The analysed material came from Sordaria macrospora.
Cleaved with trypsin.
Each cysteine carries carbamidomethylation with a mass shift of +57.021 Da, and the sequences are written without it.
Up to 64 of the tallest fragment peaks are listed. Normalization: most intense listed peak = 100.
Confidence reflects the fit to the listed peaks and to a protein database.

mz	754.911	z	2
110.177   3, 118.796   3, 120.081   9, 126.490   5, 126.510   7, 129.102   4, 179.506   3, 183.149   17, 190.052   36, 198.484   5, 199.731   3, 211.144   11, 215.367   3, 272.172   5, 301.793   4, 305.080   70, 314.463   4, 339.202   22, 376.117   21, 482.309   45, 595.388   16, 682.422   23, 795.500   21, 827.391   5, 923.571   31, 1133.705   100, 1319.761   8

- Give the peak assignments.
  y2 +PR = 272.172, y4 +PL = 482.309, y5 +L = 595.388, y6 +S = 682.422, y7 +L = 795.500, y8 +Q = 923.571, y10 +PI = 1133.705, y12 +DA = 1319.761, b1 +[Acetyl]-M[Oxidation] = 190.052, b2 +D = 305.080, b3 +A = 376.117, b7 = 827.391, PI-CO internal = 183.149, PI internal = 211.144, PIQ internal = 339.202

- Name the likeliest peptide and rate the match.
  [Acetyl]-M[Oxidation]DAPIQLSLPLPR (confident, 99%)